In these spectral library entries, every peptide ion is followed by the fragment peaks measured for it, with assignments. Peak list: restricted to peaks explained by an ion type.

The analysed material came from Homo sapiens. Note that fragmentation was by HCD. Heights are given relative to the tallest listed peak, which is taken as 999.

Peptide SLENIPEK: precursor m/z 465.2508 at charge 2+
129.102, 28 y1-H2O+
130.086, 26 y1-NH3+
147.113, 70 y1+
173.129, 999 a2+
199.108, 39 PE-CO internal
201.123, 177 b2+
215.139, 23 LE-CO internal
226.082, 25 EN-H2O internal
227.103, 101 PE internal
243.134, 21 LE internal
244.093, 65 EN internal
258.145, 38 y2-H2O+
276.156, 43 y2+
312.154, 14 b3-H2O+
330.166, 23 b3+
339.167, 11 LEN-H2O internal
355.198, 50 y3-H2O+
357.177, 29 LEN internal
373.208, 814 y3+
421.735, 11 y7++
444.206, 20 b4+
486.293, 70 y4+
540.271, 10 b5-NH3+
557.291, 14 b5+
583.304, 12 y5-NH3+
600.336, 121 y5+
711.367, 132 y6-H2O+
729.378, 563 y6+
842.458, 22 y7+
Confidence in the match: firm, 99%